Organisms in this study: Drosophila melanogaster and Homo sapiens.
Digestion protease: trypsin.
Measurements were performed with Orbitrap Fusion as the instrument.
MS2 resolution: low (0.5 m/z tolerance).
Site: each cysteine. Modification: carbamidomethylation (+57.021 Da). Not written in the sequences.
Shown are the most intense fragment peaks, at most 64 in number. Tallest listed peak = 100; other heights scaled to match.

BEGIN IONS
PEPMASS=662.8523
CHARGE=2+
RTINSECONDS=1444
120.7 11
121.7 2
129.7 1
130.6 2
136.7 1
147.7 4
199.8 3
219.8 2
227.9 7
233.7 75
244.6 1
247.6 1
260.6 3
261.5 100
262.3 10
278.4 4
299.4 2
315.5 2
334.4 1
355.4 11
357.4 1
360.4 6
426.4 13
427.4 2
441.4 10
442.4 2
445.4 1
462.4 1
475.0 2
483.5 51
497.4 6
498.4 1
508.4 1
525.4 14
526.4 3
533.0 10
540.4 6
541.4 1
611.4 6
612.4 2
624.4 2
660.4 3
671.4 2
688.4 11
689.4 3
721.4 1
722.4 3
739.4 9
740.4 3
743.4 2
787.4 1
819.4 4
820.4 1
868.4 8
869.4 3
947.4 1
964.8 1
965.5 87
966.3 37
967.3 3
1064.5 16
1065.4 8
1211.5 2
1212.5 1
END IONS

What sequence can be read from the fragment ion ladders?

Precursor m/z 662.8523 at 2+ works out to 1323.690 Da neutral mass.

The y series is read from the C-terminus and starts from water plus a proton (19.018):
y2 278.4: +259.4 = a gap that fits C(+57.02) + V, or K/Q + M (order open)
y3 441.4: +163.0 = Y
y4 540.4: +99.0 = V
y5 611.4: +71.0 = A
y6 739.4: +128.0 = K/Q
y7 868.4: +129.0 = E
y8 965.5: +97.1 = P
y9 1064.5: +99.0 = V
y10 1211.5: +147.0 = F
Last y ion to MH+: 113.2 = L/I

From a start of one proton (1.007), the b ions read from the N-terminal end:
b2 261.5: +260.5 = a gap that fits E + M, or F + L/I, or L/I + M(+15.99), or P + Y (order open)
b3 360.4: +98.9 = V

Sequence with mass gaps: LFVPE(K/Q)AVY[259.4]. L is written for L/I.

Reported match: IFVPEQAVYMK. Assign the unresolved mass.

Gap 259.4 -> MK (259.135)
The whole peptide comes to 1323.690 Da, against 1323.690 measured.

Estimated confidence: 0.99
Annotated peaks:
261.5	b2
278.4	y2
360.4	b3
441.4	y3
442.4	y3 13C
483.5	y8 2+
533.0	y9 2+
540.4	y4
541.4	y4 13C
611.4	y5
612.4	y5 13C
722.4	y6-NH3
739.4	y6
740.4	y6 13C
868.4	y7
869.4	y7 13C
965.5	y8
966.3	y8 13C
1064.5	y9
1065.4	y9 13C
1211.5	y10
1212.5	y10 13C